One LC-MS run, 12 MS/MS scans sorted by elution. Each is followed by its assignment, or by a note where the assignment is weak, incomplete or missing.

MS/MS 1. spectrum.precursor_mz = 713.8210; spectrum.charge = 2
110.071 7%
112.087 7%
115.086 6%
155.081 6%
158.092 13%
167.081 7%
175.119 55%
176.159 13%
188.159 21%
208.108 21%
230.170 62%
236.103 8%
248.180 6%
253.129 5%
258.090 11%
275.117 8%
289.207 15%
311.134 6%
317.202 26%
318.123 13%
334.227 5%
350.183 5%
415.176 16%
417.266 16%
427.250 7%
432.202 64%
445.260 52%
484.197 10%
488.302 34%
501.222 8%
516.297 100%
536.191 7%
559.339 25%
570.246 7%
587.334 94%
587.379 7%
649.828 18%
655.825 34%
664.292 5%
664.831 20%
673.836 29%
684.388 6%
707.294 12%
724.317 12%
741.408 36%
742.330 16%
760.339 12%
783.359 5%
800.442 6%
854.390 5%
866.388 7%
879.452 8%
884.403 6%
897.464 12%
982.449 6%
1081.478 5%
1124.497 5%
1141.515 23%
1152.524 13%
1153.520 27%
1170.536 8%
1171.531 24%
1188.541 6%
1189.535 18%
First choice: [+229.1629]-SQAAPGSS[+79.9663]PC[+57.0215]R (95%)
Explained peaks: {"y1": 175.119, "y3": 432.202, "b1": 317.202, "b2": 445.260, "b3": 516.297, "b4": 587.334, "b5": 684.388, "b6": 741.408, "y1-NH3": 158.092, "y2-NH3": 318.123, "y3-NH3": 415.176, "y4-H3PO4": 501.222, "y7-H3PO4": 742.330, "y9-H3PO4": 884.403, "b2-H2O": 427.250, "b8-H3PO4": 897.464, "a1": 289.207, "a2": 417.266, "a3": 488.302, "a4": 559.339, "p-H3PO4++": 664.831, "int. PG": 155.081, "int. PC[+57.0215]": 258.090, "immonium R-NH3": 112.087, "whole tag": 230.170}

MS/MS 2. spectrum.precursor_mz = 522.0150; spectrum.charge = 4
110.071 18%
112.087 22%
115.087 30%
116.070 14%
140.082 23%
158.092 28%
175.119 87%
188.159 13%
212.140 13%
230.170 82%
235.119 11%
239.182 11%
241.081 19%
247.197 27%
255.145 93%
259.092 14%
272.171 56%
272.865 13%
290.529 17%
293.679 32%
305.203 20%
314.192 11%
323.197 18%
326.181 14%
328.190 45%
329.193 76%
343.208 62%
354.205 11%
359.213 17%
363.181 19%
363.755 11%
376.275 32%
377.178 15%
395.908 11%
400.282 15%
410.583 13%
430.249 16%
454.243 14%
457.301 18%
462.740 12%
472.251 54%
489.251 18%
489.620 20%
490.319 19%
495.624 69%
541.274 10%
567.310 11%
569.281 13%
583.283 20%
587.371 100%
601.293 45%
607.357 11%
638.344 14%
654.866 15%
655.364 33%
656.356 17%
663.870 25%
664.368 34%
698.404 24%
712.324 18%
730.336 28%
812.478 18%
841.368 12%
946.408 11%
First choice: [+229.1629]-RK[+229.1629]TS[+79.9663]QSEEEEAPR (65%); [+229.1629]-RK[+229.1629]T[+79.9663]SQSEEEEAPR (30%)
These differ only in where the modification sits.
Explained peaks under the best match: {"y1": 175.119, "y2": 272.171, "y3": 343.208, "y4": 472.251, "y5": 601.293, "y6": 730.336, "y8": 946.408, "y1-NH3": 158.092, "y2-NH3": 255.145, "y3-NH3": 326.181, "y4-H2O": 454.243, "y5-H2O": 583.283, "y6-H2O": 712.324, "y7-H2O": 841.368, "b2-NH3++": 363.755, "b4-H3PO4++": 457.301, "immonium R-NH3": 112.087, "whole tag": 230.170}

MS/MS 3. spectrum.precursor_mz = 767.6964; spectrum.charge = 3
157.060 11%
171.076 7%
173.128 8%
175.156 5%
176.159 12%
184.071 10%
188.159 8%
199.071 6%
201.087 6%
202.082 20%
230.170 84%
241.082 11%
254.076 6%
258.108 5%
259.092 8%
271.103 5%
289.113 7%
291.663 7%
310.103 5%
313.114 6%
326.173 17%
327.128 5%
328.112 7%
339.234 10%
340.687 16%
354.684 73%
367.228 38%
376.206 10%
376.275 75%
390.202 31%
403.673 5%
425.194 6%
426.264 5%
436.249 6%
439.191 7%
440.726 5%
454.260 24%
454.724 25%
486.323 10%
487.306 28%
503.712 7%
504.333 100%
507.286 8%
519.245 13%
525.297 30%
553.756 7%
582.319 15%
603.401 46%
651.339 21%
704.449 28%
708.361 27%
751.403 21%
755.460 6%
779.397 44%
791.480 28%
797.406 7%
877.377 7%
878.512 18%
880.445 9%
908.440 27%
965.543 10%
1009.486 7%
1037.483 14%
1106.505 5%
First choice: [+229.1629]-HSAGS[+79.9663]GAEESNSSSTVQK[+229.1629] (99%)
Explained peaks: {"y1": 376.275, "y2": 504.333, "y3": 603.401, "y4": 704.449, "y5": 791.480, "y6": 878.512, "y7": 965.543, "b1": 367.228, "b2": 454.260, "b3": 525.297, "b4": 582.319, "b4++": 291.663, "b6++": 403.673, "b7": 877.377, "b7++": 439.191, "b8++": 503.712, "y2-H2O": 486.323, "y2-NH3": 487.306, "b2-H2O": 436.249, "b3-H2O": 507.286, "b5-H3PO4": 651.339, "b5-H3PO4++": 326.173, "b6-H3PO4": 708.361, "b6-H3PO4++": 354.684, "b7-H3PO4": 779.397, "b7-H3PO4++": 390.202, "b8-H3PO4": 908.440, "b8-H3PO4++": 454.724, "b9-H3PO4": 1037.483, "b9-H3PO4++": 519.245, "a1": 339.234, "a2": 426.264, "int. SN-H2O": 184.071, "int. AE": 201.087, "int. SN": 202.082, "int. EE-H2O": 241.082, "int. GAE": 258.108, "int. EE": 259.092, "int. SNS-H2O": 271.103, "int. SNS": 289.113, "whole tag": 230.170}

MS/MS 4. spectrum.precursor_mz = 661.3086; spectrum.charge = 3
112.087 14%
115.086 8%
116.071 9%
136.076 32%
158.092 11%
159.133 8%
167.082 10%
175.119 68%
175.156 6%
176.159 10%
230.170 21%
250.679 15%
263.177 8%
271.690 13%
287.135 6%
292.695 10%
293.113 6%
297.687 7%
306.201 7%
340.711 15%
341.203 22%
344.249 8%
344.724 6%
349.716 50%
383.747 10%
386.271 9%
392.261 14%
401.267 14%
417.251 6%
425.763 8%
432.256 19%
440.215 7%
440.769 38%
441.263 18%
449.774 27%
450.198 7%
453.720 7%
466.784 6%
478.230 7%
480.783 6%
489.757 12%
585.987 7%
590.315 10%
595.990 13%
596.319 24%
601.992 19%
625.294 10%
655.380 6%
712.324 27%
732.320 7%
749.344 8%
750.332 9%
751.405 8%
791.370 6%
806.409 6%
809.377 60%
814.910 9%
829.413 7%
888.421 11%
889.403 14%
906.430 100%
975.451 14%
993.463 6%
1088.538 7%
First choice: [+229.1629]-RRS[+79.9663]SLS[+79.9663]PPSSAYER (65%); [+229.1629]-RRSS[+79.9663]LS[+79.9663]PPSSAYER (30%)
These differ only in where the modification sits.
Explained peaks under the best match: {"y1": 175.119, "y5": 625.294, "y6": 712.324, "y7": 809.377, "y8": 906.430, "y8++": 453.720, "b1": 386.271, "b2++": 271.690, "y1-NH3": 158.092, "y2-NH3": 287.135, "y3-NH3": 450.198, "y7-H2O": 791.370, "y8-H2O": 888.421, "y8-NH3": 889.403, "y9-H3PO4": 975.451, "y10-H3PO4": 1088.538, "b2-NH3++": 263.177, "b3-H3PO4++": 306.201, "b4-H3PO4++": 349.716, "b6-H3PO4++": 489.757, "b11-H2O++": 749.344, "int. YE": 293.113, "int. PPSSA": 440.215, "immonium R-NH3": 112.087, "immonium Y": 136.076, "whole tag": 230.170}

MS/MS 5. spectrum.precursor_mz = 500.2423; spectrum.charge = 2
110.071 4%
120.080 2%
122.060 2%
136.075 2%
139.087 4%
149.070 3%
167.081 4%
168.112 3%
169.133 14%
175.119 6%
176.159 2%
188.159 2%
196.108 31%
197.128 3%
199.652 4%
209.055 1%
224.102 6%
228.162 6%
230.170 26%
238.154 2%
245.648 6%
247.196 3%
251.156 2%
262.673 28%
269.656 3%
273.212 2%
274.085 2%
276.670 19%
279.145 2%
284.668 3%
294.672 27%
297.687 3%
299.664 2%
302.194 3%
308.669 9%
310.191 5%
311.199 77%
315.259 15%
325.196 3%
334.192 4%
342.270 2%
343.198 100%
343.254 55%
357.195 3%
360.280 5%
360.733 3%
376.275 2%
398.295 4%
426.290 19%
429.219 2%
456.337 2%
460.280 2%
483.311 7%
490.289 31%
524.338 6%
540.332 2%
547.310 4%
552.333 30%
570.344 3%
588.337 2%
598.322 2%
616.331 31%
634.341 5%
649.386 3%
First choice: [+229.1629]-LM[+15.9949]GS[+79.9663]PVA (98%)
Explained peaks: {"b1": 343.254, "b2": 490.289, "b3": 547.310, "b2-CH4SO": 426.290, "b3-CH4SO": 483.311, "b4-H3PO4": 616.331, "a1": 315.259, "whole tag": 230.170}

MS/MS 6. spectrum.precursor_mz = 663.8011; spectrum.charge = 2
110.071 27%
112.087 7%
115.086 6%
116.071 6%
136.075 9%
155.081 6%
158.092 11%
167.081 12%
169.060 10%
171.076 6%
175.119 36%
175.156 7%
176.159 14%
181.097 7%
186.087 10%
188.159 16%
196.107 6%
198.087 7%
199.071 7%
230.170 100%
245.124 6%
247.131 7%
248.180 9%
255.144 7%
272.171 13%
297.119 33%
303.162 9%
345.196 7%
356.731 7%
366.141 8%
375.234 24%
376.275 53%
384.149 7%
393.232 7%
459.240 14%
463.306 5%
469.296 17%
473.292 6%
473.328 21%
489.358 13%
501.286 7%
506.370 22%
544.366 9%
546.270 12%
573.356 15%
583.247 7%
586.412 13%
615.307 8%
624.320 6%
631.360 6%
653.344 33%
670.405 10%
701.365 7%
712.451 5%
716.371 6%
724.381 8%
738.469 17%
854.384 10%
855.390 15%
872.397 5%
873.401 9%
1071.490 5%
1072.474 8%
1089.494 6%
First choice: [+229.1629]-YNS[+79.9663]YDISR (85%); [+229.1629]-YNSY[+79.9663]DISR (5%)
These differ only in where the modification sits.
Explained peaks under the best match: {"y1": 175.119, "y3": 375.234, "b1": 393.232, "y1-NH3": 158.092, "y2-NH3": 245.124, "b5-H3PO4": 854.384, "immonium R-NH3": 112.087, "immonium Y": 136.075, "whole tag": 230.170}

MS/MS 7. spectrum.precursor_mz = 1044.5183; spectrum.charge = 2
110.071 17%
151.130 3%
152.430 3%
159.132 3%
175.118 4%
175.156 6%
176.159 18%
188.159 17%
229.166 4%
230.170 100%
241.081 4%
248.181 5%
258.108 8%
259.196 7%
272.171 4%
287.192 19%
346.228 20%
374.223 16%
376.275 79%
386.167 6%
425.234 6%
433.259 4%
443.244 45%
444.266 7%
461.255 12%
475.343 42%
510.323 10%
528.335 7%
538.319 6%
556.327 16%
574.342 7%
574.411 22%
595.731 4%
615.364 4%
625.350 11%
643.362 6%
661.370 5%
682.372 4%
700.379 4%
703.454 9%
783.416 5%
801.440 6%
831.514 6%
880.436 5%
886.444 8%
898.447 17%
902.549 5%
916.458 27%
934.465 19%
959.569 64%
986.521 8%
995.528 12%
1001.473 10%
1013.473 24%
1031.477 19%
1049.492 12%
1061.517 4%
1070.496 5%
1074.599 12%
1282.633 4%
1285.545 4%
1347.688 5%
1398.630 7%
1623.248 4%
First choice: [+229.1629]-GSSLS[+79.9663]GTDDGAQEVVK[+229.1629] (55%); [+229.1629]-GSSLSGT[+79.9663]DDGAQEVVK[+229.1629] (40%)
These differ only in where the modification sits.
Explained peaks under the best match: {"y1": 376.275, "y2": 475.343, "y3": 574.411, "y4": 703.454, "y5": 831.514, "y6": 902.549, "y7": 959.569, "y8": 1074.599, "y11": 1347.688, "b1": 287.192, "b2": 374.223, "b3": 461.255, "b4": 574.342, "b3-H2O": 443.244, "b4-H2O": 556.327, "b5-H3PO4": 643.362, "b6-H3PO4": 700.379, "b8-H3PO4": 916.458, "b9-H3PO4": 1031.477, "a1": 259.196, "a2": 346.228, "a3": 433.259, "p-H3PO4++": 995.528, "int. QE": 258.108, "int. GAQE": 386.167, "whole tag": 230.170}

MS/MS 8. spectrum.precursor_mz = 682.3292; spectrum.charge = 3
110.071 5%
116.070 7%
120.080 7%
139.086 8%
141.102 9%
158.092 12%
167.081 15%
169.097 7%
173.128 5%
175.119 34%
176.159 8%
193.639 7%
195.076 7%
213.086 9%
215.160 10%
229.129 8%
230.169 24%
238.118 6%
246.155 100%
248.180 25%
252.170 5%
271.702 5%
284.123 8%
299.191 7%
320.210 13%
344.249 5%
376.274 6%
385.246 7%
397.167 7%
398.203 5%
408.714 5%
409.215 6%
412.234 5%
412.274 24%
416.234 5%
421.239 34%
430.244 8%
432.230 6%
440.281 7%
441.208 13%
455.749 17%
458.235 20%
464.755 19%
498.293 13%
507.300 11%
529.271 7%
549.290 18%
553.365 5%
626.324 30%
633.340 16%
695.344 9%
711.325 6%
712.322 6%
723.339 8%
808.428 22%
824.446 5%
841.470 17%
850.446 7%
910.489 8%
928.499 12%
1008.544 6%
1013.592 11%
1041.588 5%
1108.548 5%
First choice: [+229.1629]-RALS[+79.9663]SDSILS[+79.9663]PAPDAR (95%); [+229.1629]-RALSS[+79.9663]DSILS[+79.9663]PAPDAR (5%)
These differ only in where the modification sits.
Explained peaks under the best match: {"y1": 175.119, "y2": 246.155, "y4": 458.235, "y5": 529.271, "y6": 626.324, "y7++": 397.167, "b1++": 193.639, "y1-NH3": 158.092, "y2-NH3": 229.129, "y4-NH3": 441.208, "y7-H3PO4": 695.344, "y8-H3PO4": 808.428, "y10-H3PO4": 1008.544, "b2-NH3": 440.281, "b3-NH3": 553.365, "b4-H3PO4++": 320.210, "b6-H3PO4": 841.470, "b6-H3PO4++": 421.239, "b7-H3PO4": 928.499, "b7-H3PO4++": 464.755, "b8-H3PO4": 1041.588, "int. PA-CO": 141.102, "int. PA": 169.097, "int. PD": 213.086, "int. APD": 284.123, "whole tag": 230.169}

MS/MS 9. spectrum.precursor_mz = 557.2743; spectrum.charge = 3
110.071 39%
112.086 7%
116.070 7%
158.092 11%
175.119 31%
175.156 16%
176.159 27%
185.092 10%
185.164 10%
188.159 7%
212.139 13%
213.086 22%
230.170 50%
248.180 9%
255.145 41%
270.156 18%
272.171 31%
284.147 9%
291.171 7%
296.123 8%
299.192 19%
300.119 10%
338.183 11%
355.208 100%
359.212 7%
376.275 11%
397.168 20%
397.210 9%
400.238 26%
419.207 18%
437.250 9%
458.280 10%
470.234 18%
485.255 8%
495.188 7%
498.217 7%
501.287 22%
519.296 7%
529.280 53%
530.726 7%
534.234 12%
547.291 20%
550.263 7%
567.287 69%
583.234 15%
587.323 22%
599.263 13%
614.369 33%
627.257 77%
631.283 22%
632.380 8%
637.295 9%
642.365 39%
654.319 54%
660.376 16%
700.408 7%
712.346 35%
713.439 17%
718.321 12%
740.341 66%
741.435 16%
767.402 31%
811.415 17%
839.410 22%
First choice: [+229.1629]-S[+79.9663]TELVLSPDM[+15.9949]PR (95%); [+229.1629]-ST[+79.9663]ELVLSPDM[+15.9949]PR (5%)
These differ only in where the modification sits.
Explained peaks under the best match: {"y1": 175.119, "y2": 272.171, "y3": 419.207, "y4": 534.234, "y5": 631.283, "y6": 718.321, "b1": 397.168, "b2": 498.217, "b3": 627.257, "b4": 740.341, "b5": 839.410, "y1-NH3": 158.092, "y2-NH3": 255.145, "y3-CH4SO": 355.208, "y4-CH4SO": 470.234, "y5-CH4SO": 567.287, "y6-CH4SO": 654.319, "y7-CH4SO": 767.402, "b2-H3PO4": 400.238, "b3-H3PO4": 529.280, "b4-H3PO4": 642.365, "b5-H3PO4": 741.435, "a3": 599.263, "a4": 712.346, "a5": 811.415, "int. SPD": 300.119, "immonium R-NH3": 112.086, "whole tag": 230.170}

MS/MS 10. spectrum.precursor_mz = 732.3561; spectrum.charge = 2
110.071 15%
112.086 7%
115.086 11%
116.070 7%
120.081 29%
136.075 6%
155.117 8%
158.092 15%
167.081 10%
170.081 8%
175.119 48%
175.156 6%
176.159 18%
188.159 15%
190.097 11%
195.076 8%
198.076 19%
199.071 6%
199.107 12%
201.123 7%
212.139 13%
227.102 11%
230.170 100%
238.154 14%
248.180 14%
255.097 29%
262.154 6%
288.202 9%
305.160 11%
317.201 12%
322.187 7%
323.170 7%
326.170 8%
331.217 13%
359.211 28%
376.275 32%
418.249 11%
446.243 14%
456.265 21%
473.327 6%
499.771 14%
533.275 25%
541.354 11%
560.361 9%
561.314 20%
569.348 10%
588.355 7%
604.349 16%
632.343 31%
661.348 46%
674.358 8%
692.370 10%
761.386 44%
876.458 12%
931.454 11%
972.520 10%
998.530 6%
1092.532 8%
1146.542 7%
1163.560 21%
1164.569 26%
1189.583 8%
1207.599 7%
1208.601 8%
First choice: [+229.1629]-SESVETS[+79.9663]LFR (75%); [+229.1629]-SESVET[+79.9663]SLFR (20%)
These differ only in where the modification sits.
Explained peaks under the best match: {"y1": 175.119, "y2": 322.187, "b1": 317.201, "b2": 446.243, "b3": 533.275, "b4": 632.343, "b5": 761.386, "y1-NH3": 158.092, "y2-NH3": 305.160, "b7-H3PO4": 931.454, "a2": 418.249, "a4": 604.349, "immonium R-NH3": 112.086, "immonium F": 120.081, "whole tag": 230.170}

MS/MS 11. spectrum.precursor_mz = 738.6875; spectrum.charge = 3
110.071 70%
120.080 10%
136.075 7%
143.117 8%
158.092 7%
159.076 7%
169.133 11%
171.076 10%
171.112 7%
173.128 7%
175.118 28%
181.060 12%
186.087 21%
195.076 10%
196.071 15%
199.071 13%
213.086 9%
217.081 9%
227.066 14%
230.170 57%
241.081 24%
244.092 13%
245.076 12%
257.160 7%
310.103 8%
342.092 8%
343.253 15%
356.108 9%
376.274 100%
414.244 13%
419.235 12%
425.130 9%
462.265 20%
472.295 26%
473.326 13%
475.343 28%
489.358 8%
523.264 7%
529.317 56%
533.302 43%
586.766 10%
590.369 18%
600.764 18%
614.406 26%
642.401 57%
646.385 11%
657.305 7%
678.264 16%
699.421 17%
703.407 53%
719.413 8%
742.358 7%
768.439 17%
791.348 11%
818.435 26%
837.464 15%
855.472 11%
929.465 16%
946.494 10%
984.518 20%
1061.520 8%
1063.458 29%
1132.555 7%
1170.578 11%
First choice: [+229.1629]-LEGLGS[+79.9663]SEADQDGLASTVR (65%); [+229.1629]-LEGLGSS[+79.9663]EADQDGLASTVR (30%)
These differ only in where the modification sits.
Explained peaks under the best match: {"y1": 175.118, "y4": 462.265, "y5": 533.302, "y6": 646.385, "y7": 703.407, "y8": 818.435, "y9": 946.494, "y10": 1061.520, "y11": 1132.555, "b1": 343.253, "b2": 472.295, "b3": 529.317, "b4": 642.401, "b5": 699.421, "y1-NH3": 158.092, "y2-NH3": 257.160, "y9-NH3": 929.465, "b6-H3PO4": 768.439, "b7-H3PO4": 855.472, "b8-H3PO4": 984.518, "b10-H3PO4": 1170.578, "a4": 614.406, "whole tag": 230.170}

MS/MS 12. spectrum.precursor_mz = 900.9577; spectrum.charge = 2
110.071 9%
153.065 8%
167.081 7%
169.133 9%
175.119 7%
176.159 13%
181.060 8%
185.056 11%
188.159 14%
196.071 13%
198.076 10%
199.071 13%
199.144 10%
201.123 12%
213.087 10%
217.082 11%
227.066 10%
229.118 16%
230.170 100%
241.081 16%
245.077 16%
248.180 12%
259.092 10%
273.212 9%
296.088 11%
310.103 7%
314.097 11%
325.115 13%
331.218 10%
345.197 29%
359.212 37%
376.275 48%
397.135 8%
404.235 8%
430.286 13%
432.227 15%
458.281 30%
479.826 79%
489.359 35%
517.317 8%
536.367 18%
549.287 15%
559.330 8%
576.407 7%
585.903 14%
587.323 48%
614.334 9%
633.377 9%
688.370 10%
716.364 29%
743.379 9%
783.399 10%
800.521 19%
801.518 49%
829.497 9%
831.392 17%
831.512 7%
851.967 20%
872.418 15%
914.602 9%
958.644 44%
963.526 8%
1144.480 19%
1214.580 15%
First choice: [+229.1629]-DSLS[+79.9663]EEVQDLK[+229.1629] (99%)
Explained peaks: {"y1": 376.275, "y2": 489.359, "y5": 831.512, "b1": 345.197, "b2": 432.227, "b4-H3PO4": 614.334, "b5-H3PO4": 743.379, "b6-H3PO4": 872.418, "b9-H3PO4": 1214.580, "a2": 404.235, "a3": 517.317, "p-H3PO4++": 851.967, "whole tag": 230.170}

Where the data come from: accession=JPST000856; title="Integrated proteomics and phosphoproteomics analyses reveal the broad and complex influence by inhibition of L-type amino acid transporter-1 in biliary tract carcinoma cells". Source organism: Homo sapiens. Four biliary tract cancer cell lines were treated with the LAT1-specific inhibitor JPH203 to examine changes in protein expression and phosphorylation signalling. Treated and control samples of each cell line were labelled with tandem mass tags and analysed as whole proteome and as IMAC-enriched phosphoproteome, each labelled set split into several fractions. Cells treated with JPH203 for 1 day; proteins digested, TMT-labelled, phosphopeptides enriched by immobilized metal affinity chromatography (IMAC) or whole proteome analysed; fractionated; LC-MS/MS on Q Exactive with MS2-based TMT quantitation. Sample conditions: strain: KKU-100; material: biliary tract cancer cells; extract: IMAC phosphopeptide enrichment. Enzyme: trypsin. The measurements were made on Q Exactive.